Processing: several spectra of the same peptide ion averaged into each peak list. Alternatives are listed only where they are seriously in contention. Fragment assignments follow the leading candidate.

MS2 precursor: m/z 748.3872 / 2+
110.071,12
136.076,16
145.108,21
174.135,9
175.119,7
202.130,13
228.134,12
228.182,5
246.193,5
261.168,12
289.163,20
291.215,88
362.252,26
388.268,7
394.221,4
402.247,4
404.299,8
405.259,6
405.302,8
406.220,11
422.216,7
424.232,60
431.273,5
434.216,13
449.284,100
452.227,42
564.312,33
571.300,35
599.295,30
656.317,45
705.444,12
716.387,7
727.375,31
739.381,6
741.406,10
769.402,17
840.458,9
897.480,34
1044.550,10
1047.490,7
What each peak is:
291.215,y1
362.252,y2
449.284,y3
564.312,y4
727.375,y5
840.458,y6
897.480,y7
1044.550,y8
202.130,b1
289.163,b2
452.227,b3
599.295,b4
656.317,b5
769.402,b6
1047.490,b8
431.273,y3-H2O
434.216,b3-H2O
174.135,a1
261.168,a2
424.232,a3
571.300,a4
741.406,a6
739.381,prec-H2O²⁺
136.076,immonium Y
145.108,whole tag
First choice: (itraq4)-GSYFGLYDSAK(itraq4) (confident)
Modifications: an iTRAQ 4-plex tag on the N-terminus and an iTRAQ 4-plex tag on K11; Monoisotopic mass: 1494.7598 Da; Matched intensity: 86%; Bond coverage: 10 of 10

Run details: The sample originates from Plasmodium falciparum. Fragmentation technique: HCD.